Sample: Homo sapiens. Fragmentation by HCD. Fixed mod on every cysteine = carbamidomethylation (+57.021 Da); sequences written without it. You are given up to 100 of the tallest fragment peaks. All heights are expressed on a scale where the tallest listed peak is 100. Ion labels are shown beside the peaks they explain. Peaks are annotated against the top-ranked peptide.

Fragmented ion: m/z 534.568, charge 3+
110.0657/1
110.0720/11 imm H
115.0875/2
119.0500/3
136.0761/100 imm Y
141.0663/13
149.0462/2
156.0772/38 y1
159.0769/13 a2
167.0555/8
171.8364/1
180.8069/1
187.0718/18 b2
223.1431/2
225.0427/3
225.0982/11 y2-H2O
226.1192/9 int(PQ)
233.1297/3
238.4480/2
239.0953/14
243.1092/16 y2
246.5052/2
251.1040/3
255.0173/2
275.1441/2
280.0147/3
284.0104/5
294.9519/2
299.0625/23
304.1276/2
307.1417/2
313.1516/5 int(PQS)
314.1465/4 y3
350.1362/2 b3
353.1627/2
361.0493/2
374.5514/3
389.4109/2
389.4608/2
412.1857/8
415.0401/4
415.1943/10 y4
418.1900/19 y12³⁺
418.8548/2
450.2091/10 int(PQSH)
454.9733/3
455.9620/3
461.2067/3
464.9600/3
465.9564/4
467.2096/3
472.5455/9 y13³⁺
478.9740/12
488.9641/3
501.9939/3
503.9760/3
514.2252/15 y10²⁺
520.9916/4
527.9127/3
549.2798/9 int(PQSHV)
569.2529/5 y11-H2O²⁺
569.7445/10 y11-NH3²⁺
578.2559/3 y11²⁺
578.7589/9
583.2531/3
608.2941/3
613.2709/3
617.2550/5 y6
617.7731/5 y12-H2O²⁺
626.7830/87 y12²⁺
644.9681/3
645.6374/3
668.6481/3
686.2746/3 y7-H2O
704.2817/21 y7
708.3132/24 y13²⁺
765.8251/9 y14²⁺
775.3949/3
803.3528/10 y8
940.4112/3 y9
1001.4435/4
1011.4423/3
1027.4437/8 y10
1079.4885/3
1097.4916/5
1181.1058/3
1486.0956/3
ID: ADYPQSHVSSDTASH - 0.99
Modifications: none
Calculated monoisotopic mass: 1600.6754 Da
Source protein: Uncharacterized protein C19orf44 (C19orf44, Q9H6X5)
Stretches of unproven order: S10-D11